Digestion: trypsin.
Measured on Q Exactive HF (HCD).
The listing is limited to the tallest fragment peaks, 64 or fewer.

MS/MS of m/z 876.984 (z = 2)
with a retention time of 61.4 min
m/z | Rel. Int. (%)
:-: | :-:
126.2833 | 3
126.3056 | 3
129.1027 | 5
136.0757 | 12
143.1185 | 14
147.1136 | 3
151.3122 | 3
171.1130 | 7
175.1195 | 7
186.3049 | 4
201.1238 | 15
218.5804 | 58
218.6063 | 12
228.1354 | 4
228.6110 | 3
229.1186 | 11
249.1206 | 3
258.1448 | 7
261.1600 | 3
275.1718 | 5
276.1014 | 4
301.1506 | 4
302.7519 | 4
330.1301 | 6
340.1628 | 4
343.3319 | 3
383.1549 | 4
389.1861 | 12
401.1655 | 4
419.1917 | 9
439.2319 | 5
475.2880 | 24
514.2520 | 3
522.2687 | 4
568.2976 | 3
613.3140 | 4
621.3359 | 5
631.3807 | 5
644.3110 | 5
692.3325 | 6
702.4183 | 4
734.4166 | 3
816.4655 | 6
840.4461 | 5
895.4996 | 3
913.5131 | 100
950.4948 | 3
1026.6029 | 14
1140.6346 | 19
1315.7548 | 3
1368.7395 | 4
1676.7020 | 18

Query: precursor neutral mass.
Multiplying (m/z − 1.00728) by 2 gives a neutral mass of 1751.953 Da.

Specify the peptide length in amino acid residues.
Its length is 17 residues.

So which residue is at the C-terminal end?
Lysine (K).

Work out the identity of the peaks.
129.1027 = y1-H2O, 143.1185 = a2, 147.1136 = y1, 171.1130 = b2, 201.1238 = internal-VT, 228.1354 = internal-LN, 229.1186 = internal-DL, 258.1448 = y2-NH3, 275.1718 = y2, 330.1301 = internal-VDD, 340.1628 = internal-PNAG, 439.2319 = internal-NLPN, 475.2880 = y4, 613.3140 = b6, 631.3807 = y6, 702.4183 = y7, 816.4655 = y8, 840.4461 = b8, 895.4996 = y9-H2O, 913.5131 = y9, 1026.6029 = y10, 1140.6346 = y11, 1368.7395 = y13

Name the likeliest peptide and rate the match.
GLVDDLNLPNAGVTVQK
Assignment confidence: 90%